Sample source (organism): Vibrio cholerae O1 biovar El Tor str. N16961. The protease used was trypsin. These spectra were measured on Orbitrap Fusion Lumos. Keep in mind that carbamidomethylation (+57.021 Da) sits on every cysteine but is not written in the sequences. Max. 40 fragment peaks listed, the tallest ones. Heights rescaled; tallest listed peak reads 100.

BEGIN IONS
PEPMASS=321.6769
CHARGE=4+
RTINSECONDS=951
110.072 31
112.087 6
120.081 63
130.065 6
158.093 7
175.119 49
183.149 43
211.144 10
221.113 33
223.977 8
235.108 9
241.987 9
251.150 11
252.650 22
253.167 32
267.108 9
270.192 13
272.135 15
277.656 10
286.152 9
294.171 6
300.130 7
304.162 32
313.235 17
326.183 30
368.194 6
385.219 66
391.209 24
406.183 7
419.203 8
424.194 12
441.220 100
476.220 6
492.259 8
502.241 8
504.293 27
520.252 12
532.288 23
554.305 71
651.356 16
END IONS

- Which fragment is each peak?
  immonium H 110.072, immonium R-NH3 112.087, immonium F 120.081, y1-NH3 158.093, y1 175.119, internal PL-CO 183.149, internal PL 211.144, y3²⁺ 221.113, internal LH 251.150, b2-NH3 253.167, internal HE 267.108, b2 270.192, internal RD 272.135, y4²⁺ 277.656, y2-H2O 286.152, y2 304.162, y5²⁺ 326.183, b3-NH3 368.194, b3 385.219, internal RDF 419.203, y3-NH3 424.194, y3 441.220, a4 504.293, internal RDFT 520.252, b4 532.288, y4 554.305, y5 651.356

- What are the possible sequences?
  1) LRDFTPLHER - 0.99